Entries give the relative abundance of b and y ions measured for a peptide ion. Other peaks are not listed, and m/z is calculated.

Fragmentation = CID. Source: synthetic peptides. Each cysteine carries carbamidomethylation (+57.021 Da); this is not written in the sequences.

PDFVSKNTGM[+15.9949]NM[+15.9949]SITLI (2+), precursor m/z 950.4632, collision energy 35
884.916;100.0 = b16++
844.423;68.8 = y15++
889.441;59.1 = b8
828.374;52.1 = b15++
788.394;40.5 = b7
459.224;33.5 = b4
459.318;33.5 = y4
1441.609;32.7 = b13
1441.703;32.7 = y13
546.256;29.0 = b5
546.350;29.0 = y5
674.351;28.7 = b6
777.850;27.5 = b14++
1354.577;26.2 = b12
1354.671;26.2 = y12
1093.498;25.3 = b10
1554.693;24.8 = b14
1207.541;21.2 = b11
1226.576;20.4 = y11
1011.485;17.5 = y9
677.792;17.4 = b12++
677.839;17.4 = y12++
360.155;17.2 = b3
807.428;12.9 = y7
721.308;12.7 = b13++
721.355;12.7 = y13++
1112.533;12.5 = y10
547.253;10.9 = b10++
693.385;8.8 = y6
346.234;8.2 = y3
1540.771;5.1 = y14
604.274;4.7 = b11++
445.224;2.9 = b8++
1655.740;2.8 = b15

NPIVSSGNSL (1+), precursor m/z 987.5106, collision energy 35
856.416;100.0 = b9
663.331;48.5 = y7
424.255;44.7 = b4
769.384;43.9 = b8
564.262;42.5 = y6
873.468;36.4 = y9
511.287;27.8 = b5
325.187;21.0 = b3
655.341;12.9 = b7
776.415;11.0 = y8
477.230;7.2 = y5
598.320;6.7 = b6
390.198;1.4 = y4
333.177;0.6 = y3

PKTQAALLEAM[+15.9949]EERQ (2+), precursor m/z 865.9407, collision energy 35
792.906;100.0 = b14++
1021.462;70.9 = y8
908.378;69.0 = y7
779.335;54.5 = y6
823.504;54.4 = b8
1134.546;51.6 = y9
710.420;50.3 = b7
1205.583;47.3 = y10
952.546;41.5 = b9
1505.726;32.6 = y13
597.336;25.7 = b6
1276.620;24.8 = y11
1023.583;24.0 = b10
708.298;18.2 = y5
432.220;16.8 = y3
526.298;15.3 = b5
1299.661;14.8 = b12
1404.679;14.0 = y12
817.414;13.2 = y14++
561.263;12.6 = y4
1428.704;10.5 = b13
303.178;9.7 = y2
1170.619;9.1 = b11
455.261;4.4 = b4
327.203;3.4 = b3
702.843;1.0 = y12++
753.367;0.9 = y13++
1584.805;0.9 = b14
1633.821;0.5 = y14
412.255;0.5 = b8++
603.295;0.3 = y10++
567.777;0.2 = y9++
650.334;0.2 = b12++
476.777;0.1 = b9++
512.295;0.1 = b10++